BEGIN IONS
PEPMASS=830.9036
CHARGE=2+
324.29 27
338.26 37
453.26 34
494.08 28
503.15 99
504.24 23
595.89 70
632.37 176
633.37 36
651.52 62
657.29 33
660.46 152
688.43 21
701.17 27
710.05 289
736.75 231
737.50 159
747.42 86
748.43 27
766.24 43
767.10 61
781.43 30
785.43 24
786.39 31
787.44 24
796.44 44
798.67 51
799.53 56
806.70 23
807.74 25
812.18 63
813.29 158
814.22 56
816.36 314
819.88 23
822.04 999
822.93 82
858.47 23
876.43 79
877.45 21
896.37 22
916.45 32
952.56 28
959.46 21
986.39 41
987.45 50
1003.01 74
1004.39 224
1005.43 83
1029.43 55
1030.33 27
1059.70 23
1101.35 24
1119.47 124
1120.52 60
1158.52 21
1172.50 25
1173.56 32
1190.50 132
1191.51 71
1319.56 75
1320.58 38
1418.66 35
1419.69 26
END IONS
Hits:
* EIVEADQEDESLRK	99%
Molecular formula: C68H113N19O29; Measured neutral mass: 1659.793 Da; Order taken from the database: E1-I2, S11-K14
Marked peaks:
632.37 → y5
747.42 → y6
876.43 → y7
1004.39 → y8
1119.47 → y9
1190.50 → y10
595.89 → y10++
1319.56 → y11
660.46 → y11++
1418.66 → y12
710.05 → y12++
657.29 → b6
785.43 → b7
1029.43 → b9
1158.52 → b10
858.47 → y7-H2O
986.39 → y8-H2O
987.45 → y8-NH3
1172.50 → y10-H2O
1173.56 → y10-NH3
324.29 → b3-H2O
453.26 → b4-H2O
896.37 → b8-H2O
503.15 → y4 or y8++
822.04 → parent-H2O++
633.37 → y5 iso1
748.43 → y6 iso1
877.45 → y7 iso1
1005.43 → y8 iso1
1030.33 → b9 iso1
1120.52 → y9 iso1
1191.51 → y10 iso1
1320.58 → y11 iso1
1419.69 → y12 iso1

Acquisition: The sample analysed here came from Magallana gigas. enzyme=trypsin. Fragments were measured at unit resolution, so match them within 0.5 m/z.